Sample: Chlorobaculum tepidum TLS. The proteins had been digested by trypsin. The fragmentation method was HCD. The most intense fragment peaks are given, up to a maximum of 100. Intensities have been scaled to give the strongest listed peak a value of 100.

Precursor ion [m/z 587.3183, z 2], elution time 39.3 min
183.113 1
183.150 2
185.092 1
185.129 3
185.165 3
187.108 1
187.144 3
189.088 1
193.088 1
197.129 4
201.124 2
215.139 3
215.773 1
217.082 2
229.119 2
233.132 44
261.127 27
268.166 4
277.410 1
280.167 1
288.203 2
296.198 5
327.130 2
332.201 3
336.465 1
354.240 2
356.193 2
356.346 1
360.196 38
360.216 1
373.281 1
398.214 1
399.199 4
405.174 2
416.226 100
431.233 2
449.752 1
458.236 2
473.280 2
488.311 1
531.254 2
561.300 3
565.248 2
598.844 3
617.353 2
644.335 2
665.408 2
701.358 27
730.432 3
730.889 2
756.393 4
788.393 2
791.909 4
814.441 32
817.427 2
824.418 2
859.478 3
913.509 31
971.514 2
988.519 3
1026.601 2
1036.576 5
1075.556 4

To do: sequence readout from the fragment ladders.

The precursor appears at m/z 587.3183 with charge 2+; its neutral mass is 1172.622 Da.

y-ion series, C-terminus onward, starting at 19.018 (water plus a proton):
y(n) 416.226: +397.208 = unidentified residues
y(n) 531.254: +115.028 = D
y(n) 644.335: +113.081 = L/I
y(n) 701.358: +57.023 = G
y(n) 814.441: +113.083 = L/I
y(n) 913.509: +99.068 = V
y(n) 1026.601: +113.092 = L/I
Intact peptide (MH+) less the final y ion: 147.03 = M(+15.99)

b ladder (N-terminus first), start = proton (1.007):
b2 261.127: +260.120 = perhaps L/I + M(+15.99), or P + Y (order unknown)
b3 360.196: +99.069 = V
b4 473.280: +113.084 = L/I

That gives M(ox)LVLGLD[397.208]; these steps do not settle the rest. L = Leu or Ile.

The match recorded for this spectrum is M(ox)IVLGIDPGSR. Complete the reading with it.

397.208: PGSR, 397.207 by calculation
Peptide mass: 1172.622 Da (calculated).

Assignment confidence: 0.99
Explained peaks:
- b2-CH4SO+, 197.129
- int(ID-CO), 201.124
- int(ID), 229.119
- a2+, 233.132
- b2+, 261.127
- b3-CH4SO+, 296.198
- a3+, 332.201
- b3+, 360.196
- y4-H2O+, 398.214
- y4-NH3+, 399.199
- y4+, 416.226
- b4+, 473.280
- y5+, 531.254
- y6+, 644.335
- y7+, 701.358
- y8+, 814.441
- y9+, 913.509
- y10+, 1026.601